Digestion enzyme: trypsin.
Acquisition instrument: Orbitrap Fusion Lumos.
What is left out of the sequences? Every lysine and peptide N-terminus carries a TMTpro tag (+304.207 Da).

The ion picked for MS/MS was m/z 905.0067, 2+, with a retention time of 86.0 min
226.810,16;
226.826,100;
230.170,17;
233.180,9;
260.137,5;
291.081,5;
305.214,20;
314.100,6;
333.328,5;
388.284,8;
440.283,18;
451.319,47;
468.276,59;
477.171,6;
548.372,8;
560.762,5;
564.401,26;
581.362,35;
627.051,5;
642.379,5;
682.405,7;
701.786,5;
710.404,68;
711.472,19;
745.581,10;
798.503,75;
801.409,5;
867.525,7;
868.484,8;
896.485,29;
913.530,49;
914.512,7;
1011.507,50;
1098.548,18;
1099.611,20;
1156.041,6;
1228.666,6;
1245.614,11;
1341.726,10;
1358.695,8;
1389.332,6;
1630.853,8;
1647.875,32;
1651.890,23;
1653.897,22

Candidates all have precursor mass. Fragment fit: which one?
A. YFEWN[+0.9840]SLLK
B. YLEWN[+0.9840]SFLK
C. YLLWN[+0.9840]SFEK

YLEWN[+0.9840]SFLK, labeled B. Matched b and y ions: 7 for A, 16 for B and 6 for C.

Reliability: high
Labelled peaks: 305.214 is cleaved tag, 440.283 is a1, 451.319 is y1, 468.276 is b1, 564.401 is y2, 581.362 is b2, 682.405 is a3, 710.404 is b3, 711.472 is y3, 798.503 is y4, 868.484 is a4, 896.485 is b4, 913.530 is y5, 1011.507 is b5, 1098.548 is b6, 1099.611 is y6, 1228.666 is y7, 1245.614 is b7, 1341.726 is y8, 1358.695 is b8